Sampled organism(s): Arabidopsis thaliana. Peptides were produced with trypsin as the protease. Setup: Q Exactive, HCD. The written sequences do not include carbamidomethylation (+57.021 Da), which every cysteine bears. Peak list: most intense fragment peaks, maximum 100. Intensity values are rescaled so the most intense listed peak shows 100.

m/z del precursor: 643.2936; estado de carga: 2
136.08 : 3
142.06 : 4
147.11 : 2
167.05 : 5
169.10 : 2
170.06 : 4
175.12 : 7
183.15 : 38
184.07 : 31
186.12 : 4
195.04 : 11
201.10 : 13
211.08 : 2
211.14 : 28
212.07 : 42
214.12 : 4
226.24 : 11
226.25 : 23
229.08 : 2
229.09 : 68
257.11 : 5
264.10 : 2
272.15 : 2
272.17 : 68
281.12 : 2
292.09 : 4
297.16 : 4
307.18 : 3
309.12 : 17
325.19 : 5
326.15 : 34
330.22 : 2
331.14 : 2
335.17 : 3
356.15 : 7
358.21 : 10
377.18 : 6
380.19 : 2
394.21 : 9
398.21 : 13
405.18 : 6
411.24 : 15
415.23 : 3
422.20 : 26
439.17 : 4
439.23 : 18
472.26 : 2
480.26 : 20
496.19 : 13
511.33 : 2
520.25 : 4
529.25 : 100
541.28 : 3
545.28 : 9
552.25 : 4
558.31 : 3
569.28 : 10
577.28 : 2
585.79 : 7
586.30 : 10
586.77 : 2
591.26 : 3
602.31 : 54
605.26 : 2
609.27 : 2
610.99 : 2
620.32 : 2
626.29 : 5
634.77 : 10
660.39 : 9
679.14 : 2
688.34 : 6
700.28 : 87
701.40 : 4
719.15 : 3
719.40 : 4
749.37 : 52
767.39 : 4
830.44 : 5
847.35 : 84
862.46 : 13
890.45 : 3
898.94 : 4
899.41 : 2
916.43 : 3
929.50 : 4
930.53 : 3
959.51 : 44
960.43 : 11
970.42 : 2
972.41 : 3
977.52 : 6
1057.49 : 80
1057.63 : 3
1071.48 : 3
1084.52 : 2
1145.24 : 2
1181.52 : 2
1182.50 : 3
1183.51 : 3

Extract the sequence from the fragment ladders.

The precursor appears at m/z 643.2936 with charge 2+; its neutral mass is 1284.573 Da.

Stepping through the y ions from the C-terminus, beginning from water plus a proton (19.018):
y1 175.12: +156.10 = R
y2 272.17: +97.05 = P
y3 439.17: +167.00 = S(+79.97)
y4 496.19: +57.02 = G
y6 700.28: +204.09 = a gap that may be F + G (this step gives no order)
y7 847.35: +147.07 = F
y8 960.43: +113.08 = L/I
y9 1057.49: +97.06 = P
Between the last y ion and the whole peptide (MH+): 228.09 = a gap that may be M + P, or N + N (this step gives no order)

We read the b series from the N-terminus, starting from a proton (1.007):
b2 229.09: +228.08 = a gap that may be M + P, or N + N (this step gives no order)
b3 326.15: +97.06 = P
b4 439.23: +113.08 = L/I
b5 586.30: +147.07 = F

Partial sequence: <gap 228.08>PLF<gap 204.09>GS(ph)PR. Leu and Ile weigh the same, so both are written L.

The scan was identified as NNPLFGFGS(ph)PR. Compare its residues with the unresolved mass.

228.08: NN, 228.086 by calculation
204.09: GF, 204.090 by calculation
Whole peptide: calculated 1284.565 Da, measured 1284.573.

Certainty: very high
Ions assigned:
ion	m/z
y1+	175.12
internal PL-CO	183.15
a2+	201.10
b2-H2O+	211.08
internal PL	211.14
b2-NH3+	212.07
b2+	229.09
y2+	272.17
b3-NH3+	309.12
internal NPL	325.19
b3+	326.15
internal PLF	358.21
y4-H3PO4+	398.21
a4+	411.24
internal PLFG	415.23
b4-NH3+	422.20
y3+	439.17
b4+	439.23
internal NPLF	472.26
y9-H3PO4++	480.26
y4+	496.19
y9-H2O++	520.25
y9++	529.25
y5-H3PO4+	545.28
a5+	558.31
b5-NH3+	569.28
b5+	586.30
y6-H3PO4+	602.31
b6-NH3+	626.29
precursor-NH3++	634.77
y6+	700.28
y7-H3PO4+	749.37
y7+	847.35
y8-H3PO4+	862.46
b9-H3PO4+	916.43
y9-H3PO4+	959.51
y8+	960.43
y9+	1057.49